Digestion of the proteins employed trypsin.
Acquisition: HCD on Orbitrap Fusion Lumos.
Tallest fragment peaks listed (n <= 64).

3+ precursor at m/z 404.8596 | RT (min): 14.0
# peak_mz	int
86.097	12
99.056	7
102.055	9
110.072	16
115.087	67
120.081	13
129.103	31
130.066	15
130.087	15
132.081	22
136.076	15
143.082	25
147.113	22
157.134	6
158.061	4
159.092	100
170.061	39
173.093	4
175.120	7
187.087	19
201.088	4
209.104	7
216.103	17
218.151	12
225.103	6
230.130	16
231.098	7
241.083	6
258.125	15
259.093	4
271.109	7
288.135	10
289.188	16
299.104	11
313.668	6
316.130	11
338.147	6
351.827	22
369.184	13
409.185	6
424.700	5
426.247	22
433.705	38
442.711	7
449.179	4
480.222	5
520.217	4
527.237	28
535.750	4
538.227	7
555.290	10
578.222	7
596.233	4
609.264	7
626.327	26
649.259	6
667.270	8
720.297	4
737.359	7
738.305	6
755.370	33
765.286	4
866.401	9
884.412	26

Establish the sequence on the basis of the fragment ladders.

In neutral form, the 3+ precursor at m/z 404.8596 has a mass of 1211.557 Da.

y ladder, read from the C-terminal end, beginning with water plus a proton (19.018):
y1 147.113: +128.095 = K
y2 218.151: +71.038 = A
y3 289.188: +71.037 = A
y4 426.247: +137.059 = H
y5 555.290: +129.043 = E
y6 626.327: +71.037 = A
y7 755.370: +129.043 = E
y8 884.412: +129.042 = E
From: last y ion; to: whole peptide (MH+); difference: 328.15 = residues not identified by this step

Partial sequence: <328.15>EEAEHAAK.

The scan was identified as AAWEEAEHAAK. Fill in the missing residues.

The gap of 328.15 is AAW, calculated 328.154.
Calculated mass 1211.557 Da; observed 1211.557 Da.

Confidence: 0.99
Fragment ions: 147.11 (y1), 218.15 (y2), 289.19 (y3), 426.25 (y4), 555.29 (y5), 626.33 (y6), 313.67 (y6(2+)), 755.37 (y7), 884.41 (y8), 442.71 (y8(2+)), 535.75 (y9(2+)), 143.08 (b2), 129.10 (y1-H2O), 130.09 (y1-NH3), 737.36 (y7-H2O), 369.18 (y7-H2O(2+)), 866.40 (y8-H2O), 433.71 (y8-H2O(2+)), 527.24 (y9-NH3(2+)), 115.09 (a2), 173.09 (EA-CO internal), 201.09 (EA internal), 209.10 (HA internal), 230.13 (AW-CO internal), 231.10 (EE-CO internal), 241.08 (EE-H2O internal), 258.13 (AW internal), 259.09 (EE internal), 288.14 (WE-CO internal), 316.13 (WE internal), 338.15 (AEH internal), 409.19 (AEHA internal), 102.06 (E immonium), 110.07 (H immonium), 159.09 (W immonium)